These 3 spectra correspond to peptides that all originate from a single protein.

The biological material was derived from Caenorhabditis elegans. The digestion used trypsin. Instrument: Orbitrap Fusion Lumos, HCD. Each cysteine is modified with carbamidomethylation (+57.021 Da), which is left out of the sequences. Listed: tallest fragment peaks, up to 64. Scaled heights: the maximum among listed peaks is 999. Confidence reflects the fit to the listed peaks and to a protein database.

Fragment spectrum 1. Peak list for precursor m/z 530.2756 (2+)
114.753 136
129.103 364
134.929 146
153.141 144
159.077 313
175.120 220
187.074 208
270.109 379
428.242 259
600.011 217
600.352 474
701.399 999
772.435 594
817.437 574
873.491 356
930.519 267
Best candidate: DATATSQPLR
Match probability: 0.99
Also possible: n/a
Fragment annotation: 159.077 -> a2 | 175.120 -> y1 | 187.074 -> b2 | 270.109 -> b3-H2O | 428.242 -> y8-H2O++ | 600.352 -> y5 | 701.399 -> y6 | 772.435 -> y7 | 873.491 -> y8

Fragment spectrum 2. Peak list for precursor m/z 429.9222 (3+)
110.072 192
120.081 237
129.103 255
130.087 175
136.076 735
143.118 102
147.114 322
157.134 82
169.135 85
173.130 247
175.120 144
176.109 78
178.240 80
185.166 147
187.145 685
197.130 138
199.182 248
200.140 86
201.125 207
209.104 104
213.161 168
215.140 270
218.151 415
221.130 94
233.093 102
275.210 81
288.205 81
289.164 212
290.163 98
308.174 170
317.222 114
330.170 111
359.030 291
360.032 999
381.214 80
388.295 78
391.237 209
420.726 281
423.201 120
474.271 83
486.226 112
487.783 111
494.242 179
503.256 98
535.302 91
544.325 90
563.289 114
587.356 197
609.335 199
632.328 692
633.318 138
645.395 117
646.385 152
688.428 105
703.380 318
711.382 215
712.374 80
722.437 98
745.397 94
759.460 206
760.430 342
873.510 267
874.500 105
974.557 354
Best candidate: VTLTLDQELKK
Match probability: 0.99
Also possible: n/a
Fragment annotation: 129.103 -> y1-H2O | 130.087 -> y1-NH3 | 147.114 -> y1 | 173.130 -> a2 | 201.125 -> b2 | 275.210 -> y2 | 388.295 -> y3 | 487.783 -> y8++ | 544.325 -> y9++ | 645.395 -> y5 | 760.430 -> y6 | 873.510 -> y7 | 974.557 -> y8

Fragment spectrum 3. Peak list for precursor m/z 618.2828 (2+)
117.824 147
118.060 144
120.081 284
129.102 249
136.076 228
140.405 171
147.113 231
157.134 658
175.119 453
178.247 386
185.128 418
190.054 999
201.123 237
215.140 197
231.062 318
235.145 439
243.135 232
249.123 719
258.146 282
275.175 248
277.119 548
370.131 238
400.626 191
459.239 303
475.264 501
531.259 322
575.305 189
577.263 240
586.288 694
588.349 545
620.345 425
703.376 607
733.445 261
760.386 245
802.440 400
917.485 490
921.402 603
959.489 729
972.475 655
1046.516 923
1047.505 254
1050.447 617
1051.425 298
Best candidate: (ac)-M(ox)EDVDLGKDR
Match probability: 0.99
Also possible: n/a
Fragment annotation: 175.119 -> y1 | 190.054 -> b1 | 459.239 -> y8++ | 475.264 -> y4 | 586.288 -> prec-CH4SO++ | 588.349 -> y5 | 703.376 -> y6 | 802.440 -> y7 | 1046.516 -> y9

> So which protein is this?
Aminopeptidase-like protein AC3.5 (AC3.5, Q17405).

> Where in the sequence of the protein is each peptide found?
MEDVDLGKDR (1-10), VTLTLDQELKK (281-291), DATATSQPLR (552-561).

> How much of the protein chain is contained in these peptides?
They cover 3% of the protein, 31 of its 1090 residues.